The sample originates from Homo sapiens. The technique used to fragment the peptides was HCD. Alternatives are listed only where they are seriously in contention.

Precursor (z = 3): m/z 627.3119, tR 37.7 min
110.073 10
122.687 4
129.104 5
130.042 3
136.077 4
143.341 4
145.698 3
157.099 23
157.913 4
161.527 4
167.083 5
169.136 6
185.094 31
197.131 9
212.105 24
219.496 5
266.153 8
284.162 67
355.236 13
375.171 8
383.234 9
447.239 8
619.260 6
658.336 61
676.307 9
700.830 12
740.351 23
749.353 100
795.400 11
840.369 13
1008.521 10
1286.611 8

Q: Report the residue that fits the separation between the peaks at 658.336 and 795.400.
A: Observed difference: 137.064. Matching residue: histidine (H). Residue mass: 137.059.

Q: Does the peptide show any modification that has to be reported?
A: No, nothing to report.

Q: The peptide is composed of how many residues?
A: A total of 16 residues.

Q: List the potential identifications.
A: {"SPVVPNYDNVHPNYHK": 0.99}

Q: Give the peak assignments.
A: 110.073 [Imm-H]; 129.104 [y1-H2O]; 136.077 [Imm-Y]; 157.099 [a2]; 167.083 [b2-H2O]; 169.136 [internal-PV-CO]; 185.094 [b2]; 197.131 [internal-PV]; 212.105 [internal-PN]; 266.153 [b3-H2O]; 284.162 [b3]; 355.236 [a4]; 375.171 [internal-PNY]; 383.234 [b4]; 447.239 [y3]; 658.336 [y5]; 700.830 [y11++]; 740.351 [y12-H2O++]; 749.353 [y12++]; 795.400 [y6]; 1008.521 [y8]; 1286.611 [y10]